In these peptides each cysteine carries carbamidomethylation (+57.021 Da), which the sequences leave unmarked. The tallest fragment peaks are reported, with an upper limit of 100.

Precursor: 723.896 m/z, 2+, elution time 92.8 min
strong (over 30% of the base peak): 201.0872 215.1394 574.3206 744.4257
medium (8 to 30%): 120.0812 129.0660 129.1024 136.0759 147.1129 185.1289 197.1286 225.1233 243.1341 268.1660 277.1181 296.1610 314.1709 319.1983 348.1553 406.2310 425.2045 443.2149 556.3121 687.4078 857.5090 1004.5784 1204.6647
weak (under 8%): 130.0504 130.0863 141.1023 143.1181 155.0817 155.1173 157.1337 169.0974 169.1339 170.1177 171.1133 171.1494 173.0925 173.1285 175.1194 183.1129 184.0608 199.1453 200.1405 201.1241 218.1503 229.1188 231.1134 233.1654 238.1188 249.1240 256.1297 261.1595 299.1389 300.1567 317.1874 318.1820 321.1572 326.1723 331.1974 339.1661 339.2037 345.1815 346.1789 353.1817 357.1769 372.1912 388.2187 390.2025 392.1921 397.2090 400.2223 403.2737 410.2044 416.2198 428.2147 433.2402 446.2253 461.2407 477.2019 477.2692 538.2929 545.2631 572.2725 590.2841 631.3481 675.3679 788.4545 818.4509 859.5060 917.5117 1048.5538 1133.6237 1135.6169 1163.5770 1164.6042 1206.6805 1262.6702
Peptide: EIAEFLGLPASTAK
Estimated confidence: secure, 99%
Modified residues: none; Elemental formula: C66H107N15O21; Theoretical neutral mass: 1445.7766 Da; Cleavages seen: 12 of 13; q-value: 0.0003; Residues whose order the peaks leave open: E1-I2
Annotated peaks:
- y6, 574.32
- a2, 215.14
- y8, 744.43
- int AE, 201.09
- y9, 857.51
- b2, 243.13
- immonium F, 120.08
- b3-H2O, 296.16
- y10, 1004.58
- b4-H2O, 425.20
- int AEF, 348.16
- y4, 406.23
- b3, 314.17
- y1-H2O, 129.10
- int IA, 185.13
- y12, 1204.66
- y3, 319.20
- y1, 147.11
- int EF, 277.12
- b2-H2O, 225.12
- int GLP, 268.17
- y6-H2O, 556.31
- y7, 687.41
- b4, 443.21
- y11, 1133.62
- int FL-CO, 233.17
- int PAS, 256.13
- int TA, 173.09
- int PASTA, 428.21
- int PA, 169.10
- int FL, 261.16
- y2-NH3, 201.12
- int FLG, 318.18
- int IAEF, 461.24
- int PAST, 357.18
- int IA-CO, 157.13
- y2, 218.15
- int EFL, 390.20
- int PAS-H2O, 238.12
- y1-NH3, 130.09
- int PA-CO, 141.10
- int EF-CO, 249.12
- b5, 590.28
- b5-H2O, 572.27
- int GLPA, 339.20
- int TA-H2O, 155.08
- int LG-CO, 143.12
- y4-H2O, 388.22
- y5, 477.27
- y2-H2O, 200.14
- int EFL-H2O, 372.19
- int LG, 171.11

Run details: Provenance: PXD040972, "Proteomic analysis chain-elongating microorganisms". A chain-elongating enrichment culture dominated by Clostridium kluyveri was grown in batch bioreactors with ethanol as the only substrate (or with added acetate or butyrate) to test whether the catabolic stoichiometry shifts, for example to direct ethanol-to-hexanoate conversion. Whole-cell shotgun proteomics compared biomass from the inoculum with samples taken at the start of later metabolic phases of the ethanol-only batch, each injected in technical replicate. Sample conditions: organism: Clostridium kluyveri-dominated enrichment culture; material: cell pellet; medium: mineral medium. The proteins underwent trypsin digestion. Instrument: Q Exactive; fragmentation: HCD.